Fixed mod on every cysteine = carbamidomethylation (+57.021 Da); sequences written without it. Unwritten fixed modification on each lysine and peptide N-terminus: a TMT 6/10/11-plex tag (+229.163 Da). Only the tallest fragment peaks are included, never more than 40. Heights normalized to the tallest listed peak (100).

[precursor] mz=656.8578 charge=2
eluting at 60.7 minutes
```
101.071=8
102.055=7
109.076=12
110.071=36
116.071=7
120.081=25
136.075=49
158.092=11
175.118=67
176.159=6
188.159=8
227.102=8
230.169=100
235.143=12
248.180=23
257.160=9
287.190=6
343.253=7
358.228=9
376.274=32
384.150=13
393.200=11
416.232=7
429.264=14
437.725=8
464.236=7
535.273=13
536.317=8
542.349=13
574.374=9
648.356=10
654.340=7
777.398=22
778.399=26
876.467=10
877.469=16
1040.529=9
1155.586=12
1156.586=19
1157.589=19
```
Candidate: M(diox)AALEVYVR
Assignment confidence: 90%
PTMs: dioxidation on M1
Precursor error: -3.7 ppm
Intensity explained: 47%
Bond coverage: 7 of 8
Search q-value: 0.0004
Organism: Mus musculus
Matched peaks: 175.118 y1+, 536.317 y4+, 393.200 b1+, 464.236 b2+, 535.273 b3+, 648.356 b4+, 777.398 b5+, 876.467 b6+, 158.092 y1-NH3+, 257.160 y2-NH3+, 102.055 immonium E, 136.075 immonium Y, 230.169 intact tag

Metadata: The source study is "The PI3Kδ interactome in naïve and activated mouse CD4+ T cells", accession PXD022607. Source species: Mus musculus. The sample: material: CD4+ T cell blasts; extract: streptavidin affinity purification; mixed: p110δ-AviTag vs control pull-down, unstimulated vs TCR-stimulated. Proteins were digested with trypsin. Peptides were fragmented with HCD and the spectra were recorded on Q Exactive Plus.